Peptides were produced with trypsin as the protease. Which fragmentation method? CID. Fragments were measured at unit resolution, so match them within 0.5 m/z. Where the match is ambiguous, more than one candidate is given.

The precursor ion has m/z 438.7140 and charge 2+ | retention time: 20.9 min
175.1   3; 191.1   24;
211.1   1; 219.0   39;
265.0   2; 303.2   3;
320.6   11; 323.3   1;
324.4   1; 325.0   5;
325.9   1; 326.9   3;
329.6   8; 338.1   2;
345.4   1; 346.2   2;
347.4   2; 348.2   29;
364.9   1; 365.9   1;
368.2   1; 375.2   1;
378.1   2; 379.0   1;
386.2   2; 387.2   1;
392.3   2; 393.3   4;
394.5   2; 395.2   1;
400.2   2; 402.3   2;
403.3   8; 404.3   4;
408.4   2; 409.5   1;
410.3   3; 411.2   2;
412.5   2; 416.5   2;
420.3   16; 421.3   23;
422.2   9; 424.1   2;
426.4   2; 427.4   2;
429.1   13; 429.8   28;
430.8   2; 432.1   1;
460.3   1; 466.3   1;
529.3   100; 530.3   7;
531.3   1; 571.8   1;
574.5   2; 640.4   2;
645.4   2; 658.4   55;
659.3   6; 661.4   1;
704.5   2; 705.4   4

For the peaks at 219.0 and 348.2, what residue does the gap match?
The interval measures 129.2 and matches glutamate (E), residue mass 129.0.

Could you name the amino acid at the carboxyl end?
R, arginine.

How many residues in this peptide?
Residue count: 7.

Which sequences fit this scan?
1) AFEPEQR - 99%

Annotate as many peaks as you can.
175.1 is y1; 303.2 is y2; 529.3 is y4; 658.4 is y5; 329.6 is y5++; 403.3 is y6++; 219.0 is b2; 348.2 is b3; 191.1 is a2; 429.8 is precursor-H2O++; 530.3 is y4 iso1; 659.3 is y5 iso1

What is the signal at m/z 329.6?
That peak, m/z 329.6, is y5++: the last 5 residues (EPEQR), charge 2+.

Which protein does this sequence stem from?
Right handed beta helix region (SAMN02745229_01246, A0A1M5X2J8, Butyrivibrio fibrisolvens), residues 621 to 627 (shared; other genes: 3).

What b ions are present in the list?
b2 and b3.